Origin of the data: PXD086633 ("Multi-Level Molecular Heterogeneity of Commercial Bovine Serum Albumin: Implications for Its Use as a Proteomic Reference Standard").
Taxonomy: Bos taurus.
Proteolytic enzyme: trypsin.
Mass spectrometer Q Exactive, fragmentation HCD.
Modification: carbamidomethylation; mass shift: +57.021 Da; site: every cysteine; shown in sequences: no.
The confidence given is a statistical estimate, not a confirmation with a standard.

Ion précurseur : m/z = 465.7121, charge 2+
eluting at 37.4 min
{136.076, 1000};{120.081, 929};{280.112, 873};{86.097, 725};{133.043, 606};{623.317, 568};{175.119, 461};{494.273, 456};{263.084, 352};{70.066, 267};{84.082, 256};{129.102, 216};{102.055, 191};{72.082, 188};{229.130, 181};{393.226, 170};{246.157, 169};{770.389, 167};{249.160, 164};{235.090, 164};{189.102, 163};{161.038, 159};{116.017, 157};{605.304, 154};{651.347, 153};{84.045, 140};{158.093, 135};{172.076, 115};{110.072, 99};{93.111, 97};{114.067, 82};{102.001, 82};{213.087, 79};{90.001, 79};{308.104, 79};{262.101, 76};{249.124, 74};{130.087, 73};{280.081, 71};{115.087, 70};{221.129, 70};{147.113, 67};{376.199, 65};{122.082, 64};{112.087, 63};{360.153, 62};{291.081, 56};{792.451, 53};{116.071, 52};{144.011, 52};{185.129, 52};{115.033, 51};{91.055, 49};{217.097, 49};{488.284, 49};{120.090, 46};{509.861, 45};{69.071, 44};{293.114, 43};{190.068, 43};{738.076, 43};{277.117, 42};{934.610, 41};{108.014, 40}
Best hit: CFETFAR
Conf.: 0.99
Modified residues: only the fixed ones | Formula: C41H59N11O12S | Theoretical neutral mass: 929.4065 Da | Precursor error: +3.3 ppm | Bonds covered: 6 of 6 | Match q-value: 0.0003 | From protein: Proteoglycan 4 (PRG4, G3MYM8) | Location: 73-79 | Measured neutral mass: 929.410 Da
Explained peaks:
{136.076, 1000} ?;{120.081, 929} immonium F;{280.112, 873} a2;{86.097, 725} ?;{133.043, 606} a1;{623.317, 568} y5;{175.119, 461} y1;{494.273, 456} y4;{263.084, 352} ?;{70.066, 267} ?;{84.082, 256} ?;{129.102, 216} ?;{102.055, 191} immonium E;{72.082, 188} ?;{229.130, 181} y2-NH3;{393.226, 170} y3;{246.157, 169} y2;{770.389, 167} y6;{249.160, 164} ?;{235.090, 164} ?;{189.102, 163} ?;{161.038, 159} ?;{116.017, 157} ?;{605.304, 154} y5-H2O;{651.347, 153} ?;{84.045, 140} immonium E-H2O;{158.093, 135} y1-NH3;{172.076, 115} ?;{110.072, 99} ?;{93.111, 97} ?;{114.067, 82} ?;{102.001, 82} ?;{213.087, 79} ?;{90.001, 79} ?;{308.104, 79} b2;{262.101, 76} ?;{249.124, 74} internal TF;{130.087, 73} ?;{280.081, 71} ?;{115.087, 70} ?;{221.129, 70} internal TF-CO;{147.113, 67} ?;{376.199, 65} y3-NH3;{122.082, 64} ?;{112.087, 63} immonium R-NH3;{360.153, 62} ?;{291.081, 56} ?;{792.451, 53} ?;{116.071, 52} ?;{144.011, 52} ?;{185.129, 52} ?;{115.033, 51} ?;{91.055, 49} ?;{217.097, 49} ?;{488.284, 49} ?;{120.090, 46} ?;{509.861, 45} ?;{69.071, 44} ?;{293.114, 43} ?;{190.068, 43} ?;{738.076, 43} ?;{277.117, 42} internal FE;{934.610, 41} ?;{108.014, 40} ?